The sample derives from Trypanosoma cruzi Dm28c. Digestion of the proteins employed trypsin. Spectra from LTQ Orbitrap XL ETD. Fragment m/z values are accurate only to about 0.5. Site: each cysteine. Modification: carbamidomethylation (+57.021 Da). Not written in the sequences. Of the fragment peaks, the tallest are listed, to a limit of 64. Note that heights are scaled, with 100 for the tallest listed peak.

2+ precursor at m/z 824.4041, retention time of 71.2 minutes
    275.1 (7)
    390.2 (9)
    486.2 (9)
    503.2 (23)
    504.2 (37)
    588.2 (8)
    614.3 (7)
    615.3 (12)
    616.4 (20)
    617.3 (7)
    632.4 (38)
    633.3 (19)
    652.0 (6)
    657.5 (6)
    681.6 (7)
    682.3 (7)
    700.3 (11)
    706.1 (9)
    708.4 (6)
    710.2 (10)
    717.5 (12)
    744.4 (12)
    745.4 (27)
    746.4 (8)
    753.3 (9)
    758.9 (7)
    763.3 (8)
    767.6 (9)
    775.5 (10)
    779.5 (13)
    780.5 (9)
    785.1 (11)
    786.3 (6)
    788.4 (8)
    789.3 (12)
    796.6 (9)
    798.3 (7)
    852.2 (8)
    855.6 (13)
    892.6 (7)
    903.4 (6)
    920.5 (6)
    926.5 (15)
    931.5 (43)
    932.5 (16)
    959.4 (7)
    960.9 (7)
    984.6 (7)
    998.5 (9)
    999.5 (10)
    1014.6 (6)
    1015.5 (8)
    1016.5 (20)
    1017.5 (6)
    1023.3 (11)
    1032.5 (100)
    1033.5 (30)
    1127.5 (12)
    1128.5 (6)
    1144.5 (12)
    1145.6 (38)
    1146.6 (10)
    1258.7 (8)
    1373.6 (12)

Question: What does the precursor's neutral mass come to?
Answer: The neutral mass is 1646.794 Da, from (m/z − 1.00728) × 2.

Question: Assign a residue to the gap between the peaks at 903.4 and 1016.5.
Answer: Gap: 113.1 | Match: leucine or isoleucine (L/I) | Residue mass: 113.1

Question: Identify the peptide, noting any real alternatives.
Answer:
#1 NCDLLTDALQSLER (very high)

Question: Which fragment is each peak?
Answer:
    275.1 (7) b2+
    390.2 (9) b3+
    486.2 (9) b4-NH3+ or y4-H2O+
    503.2 (23) b4+
    504.2 (37) y4+
    588.2 (8) a5+
    614.3 (7) y5-H2O+
    615.3 (12) y5-NH3+
    616.4 (20) b5+
    617.3 (7) b5+ 13C
    632.4 (38) y5+
    633.3 (19) y5+ 13C
    652.0 (6) none
    657.5 (6) none
    681.6 (7) none
    682.3 (7) none
    700.3 (11) b6-NH3+
    706.1 (9) none
    708.4 (6) none
    710.2 (10) none
    717.5 (12) b6+
    744.4 (12) none
    745.4 (27) y6+
    746.4 (8) y6+ 13C
    753.3 (9) none
    758.9 (7) none
    763.3 (8) none
    767.6 (9) y13++
    775.5 (10) none
    779.5 (13) none
    780.5 (9) none
    785.1 (11) none
    786.3 (6) none
    788.4 (8) none
    789.3 (12) none
    796.6 (9) none
    798.3 (7) y7-H2O+
    852.2 (8) none
    855.6 (13) none
    892.6 (7) none
    903.4 (6) b8+
    920.5 (6) none
    926.5 (15) none
    931.5 (43) y8+
    932.5 (16) y8+ 13C
    959.4 (7) none
    960.9 (7) none
    984.6 (7) none
    998.5 (9) b9-H2O+
    999.5 (10) b9-NH3+
    1014.6 (6) y9-H2O+
    1015.5 (8) y9-NH3+
    1016.5 (20) b9+
    1017.5 (6) b9+ 13C
    1023.3 (11) none
    1032.5 (100) y9+
    1033.5 (30) y9+ 13C
    1127.5 (12) b10-NH3+
    1128.5 (6) none
    1144.5 (12) b10+
    1145.6 (38) y10+
    1146.6 (10) y10+ 13C
    1258.7 (8) y11+
    1373.6 (12) y12+